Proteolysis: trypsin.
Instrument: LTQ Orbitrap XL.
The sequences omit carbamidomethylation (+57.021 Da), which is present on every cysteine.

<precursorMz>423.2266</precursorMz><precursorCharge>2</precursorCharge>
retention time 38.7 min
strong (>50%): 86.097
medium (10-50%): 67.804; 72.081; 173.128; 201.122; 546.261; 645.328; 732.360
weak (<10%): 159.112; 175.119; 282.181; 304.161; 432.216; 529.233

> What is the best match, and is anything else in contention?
{"LSVNQER": "99%"}

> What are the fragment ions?
72.081 (immonium V), 86.097 (immonium L/I), 173.128 (a2), 175.119 (y1), 201.122 (b2), 282.181 (b3-18), 304.161 (y2), 432.216 (y3), 529.233 (y4-17), 546.261 (y4), 645.328 (y5), 732.360 (y6)

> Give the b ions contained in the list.
b2.